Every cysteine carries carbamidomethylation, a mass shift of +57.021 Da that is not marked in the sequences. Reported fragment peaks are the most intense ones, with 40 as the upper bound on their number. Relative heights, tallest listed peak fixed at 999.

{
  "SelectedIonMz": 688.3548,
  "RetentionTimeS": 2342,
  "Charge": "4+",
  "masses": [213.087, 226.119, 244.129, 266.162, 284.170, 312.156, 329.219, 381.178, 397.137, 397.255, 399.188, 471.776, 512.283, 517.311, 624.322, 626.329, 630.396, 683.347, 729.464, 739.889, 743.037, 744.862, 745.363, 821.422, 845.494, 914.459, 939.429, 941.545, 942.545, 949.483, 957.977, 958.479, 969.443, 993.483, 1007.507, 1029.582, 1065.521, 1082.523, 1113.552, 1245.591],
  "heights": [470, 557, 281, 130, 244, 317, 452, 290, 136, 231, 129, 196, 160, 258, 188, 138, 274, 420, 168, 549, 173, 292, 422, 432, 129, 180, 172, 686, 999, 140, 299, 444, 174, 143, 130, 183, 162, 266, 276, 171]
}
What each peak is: 284.170 -> y_2; 397.255 -> y_3; 512.283 -> y_4; 626.329 -> y_11^2+; 683.347 -> y_12^2+; 739.889 -> y_13^2+; 821.422 -> y_14^2+; 914.459 -> y_15^2+; 957.977 -> y_16^2+; 1007.507 -> y_17^2+; 1113.552 -> y_19^2+; 244.129 -> b_3; 266.162 -> y_2-H2O; 226.119 -> b_3-H2O; 312.156 -> internal PDV; 381.178 -> internal PAPD; 399.188 -> internal PDVS; 958.479 -> y_16^2+ isotope
Candidate peptides:
- VSGLPAPDVSWYLNGRPVQSDDLHK (firm, 99%)
Modifications: none | Molecular formula: C123H188N34O38 | Theoretical neutral mass: 2749.3824 Da | Error: +2.8 ppm | Intensity explained: 45% | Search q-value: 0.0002 | Order taken from the database: V1-G3, L4-A6, P7-D8, G15-D21, H24-K25

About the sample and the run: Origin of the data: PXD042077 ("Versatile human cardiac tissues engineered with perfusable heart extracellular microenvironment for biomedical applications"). The sample derives from Sus scrofa domesticus. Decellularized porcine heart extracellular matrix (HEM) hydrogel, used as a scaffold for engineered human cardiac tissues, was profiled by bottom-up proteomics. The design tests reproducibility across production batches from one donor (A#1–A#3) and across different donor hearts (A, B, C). Sample details: material: decellularized heart extracellular matrix hydrogel. Digested with trypsin. Instrument: Q Exactive HF, HCD.